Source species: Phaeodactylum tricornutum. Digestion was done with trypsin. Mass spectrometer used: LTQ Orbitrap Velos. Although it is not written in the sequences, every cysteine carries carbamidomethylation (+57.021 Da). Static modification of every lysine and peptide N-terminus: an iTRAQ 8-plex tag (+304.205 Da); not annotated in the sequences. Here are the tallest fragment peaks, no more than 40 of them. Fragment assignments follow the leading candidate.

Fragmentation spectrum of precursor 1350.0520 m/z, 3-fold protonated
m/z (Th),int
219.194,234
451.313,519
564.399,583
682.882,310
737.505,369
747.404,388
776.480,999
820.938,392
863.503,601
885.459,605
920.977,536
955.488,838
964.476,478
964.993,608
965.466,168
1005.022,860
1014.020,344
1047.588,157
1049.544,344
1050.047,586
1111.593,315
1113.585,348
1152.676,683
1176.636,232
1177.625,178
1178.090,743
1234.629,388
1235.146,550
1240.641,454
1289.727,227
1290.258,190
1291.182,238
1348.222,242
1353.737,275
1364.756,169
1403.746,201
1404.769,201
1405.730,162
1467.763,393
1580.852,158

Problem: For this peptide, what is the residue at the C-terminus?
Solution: Residue: lysine (K).

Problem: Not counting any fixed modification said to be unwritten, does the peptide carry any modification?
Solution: Yes. The peptide carries the following: oxidation on M23.

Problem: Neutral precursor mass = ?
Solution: Computed: 4047.134 Da. Method: (m/z − 1.00728) × 3.

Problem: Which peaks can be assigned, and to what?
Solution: y4 at 776.480, b14-H2O 2+ at 1005.022, b13-H2O 2+ at 955.488, b17 2+ at 1178.090, b6 at 1152.676, b11 2+ at 885.459, y5 at 863.503, b15 2+ isotope at 1050.047, y2 at 564.399, b12 2+ at 920.977, y1 at 451.313, y8 at 1240.641, y10 at 1467.763, b10 2+ at 820.938, b9 2+ at 747.404, b18 2+ at 1234.629, b1 at 737.505, b16 2+ at 1113.585, b15 2+ at 1049.544, b14 2+ at 1014.020, y7 at 1111.593, b8 2+ at 682.882, y9 at 1353.737, b20 2+ at 1348.222, b19 2+ at 1291.182, y8-CH4SO at 1176.636, y9-CH4SO at 1289.727, b8 at 1364.756, y11 at 1580.852, y7-CH4SO at 1047.588

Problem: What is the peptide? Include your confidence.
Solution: KSAGAEPDEFEASVAQELLNLEM(ox)TSPDLK
Estimated probability: 0.99

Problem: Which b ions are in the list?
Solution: b1, b6, b8, b9, b10, b11, b12, b14, b15, b16, b17, b18, b19 and b20.

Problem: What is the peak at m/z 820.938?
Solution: The peak at m/z 820.938 comes from b10 2+, that is, the first 10 residues (KSAGAEPDEF), charge 2+.

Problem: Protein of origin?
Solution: 40S ribosomal protein S7 (PHATRDRAFT_31073, B7GDN5), residues 8 to 36.

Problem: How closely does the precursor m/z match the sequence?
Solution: Compared with the calculated m/z (1350.0448), the error amounts to +5.3 ppm.